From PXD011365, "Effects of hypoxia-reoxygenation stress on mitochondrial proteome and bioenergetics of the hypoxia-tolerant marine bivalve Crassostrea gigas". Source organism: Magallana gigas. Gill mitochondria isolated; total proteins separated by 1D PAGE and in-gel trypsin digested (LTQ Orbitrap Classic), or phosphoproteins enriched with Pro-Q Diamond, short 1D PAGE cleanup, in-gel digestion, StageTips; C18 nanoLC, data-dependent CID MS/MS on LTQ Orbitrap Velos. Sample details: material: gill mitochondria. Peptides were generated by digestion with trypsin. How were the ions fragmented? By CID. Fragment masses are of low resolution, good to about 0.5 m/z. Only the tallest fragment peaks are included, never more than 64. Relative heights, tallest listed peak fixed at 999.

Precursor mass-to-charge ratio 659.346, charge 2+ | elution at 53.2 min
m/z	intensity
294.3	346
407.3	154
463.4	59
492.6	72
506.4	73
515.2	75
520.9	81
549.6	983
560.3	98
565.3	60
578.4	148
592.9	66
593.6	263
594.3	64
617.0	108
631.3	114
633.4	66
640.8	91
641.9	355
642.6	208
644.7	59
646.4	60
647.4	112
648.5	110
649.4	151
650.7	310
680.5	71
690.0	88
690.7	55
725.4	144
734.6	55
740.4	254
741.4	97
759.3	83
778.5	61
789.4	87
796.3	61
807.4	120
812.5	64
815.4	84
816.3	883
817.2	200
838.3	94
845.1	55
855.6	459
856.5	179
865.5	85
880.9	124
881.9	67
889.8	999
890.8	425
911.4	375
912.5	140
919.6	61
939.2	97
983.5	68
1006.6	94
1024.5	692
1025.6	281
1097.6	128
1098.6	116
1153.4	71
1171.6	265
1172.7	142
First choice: GYGGKDFSVIFK (99%)
Explained intensity: 51%
Fragment matches: y2 (294.3) | y3 (407.3) | b5 (463.4) | y8^2 (492.6) | y4 (506.4) | y9^2 (520.9) | y10^2 (549.6) | b6-H2O (560.3) | b6 (578.4) | y5 (593.6) | parent-H2O^2 (650.7) | b7 (725.4) | y6 (740.4) | y6 isotope (741.4) | b8 (812.5) | y7 (855.6) | y7 isotope (856.5) | b9 (911.4) | b9 isotope (912.5) | y8 (983.5) | b10-H2O (1006.6) | b10 (1024.5) | b10 isotope (1025.6) | y10 (1097.6) | b11 (1171.6) | b11 isotope (1172.7)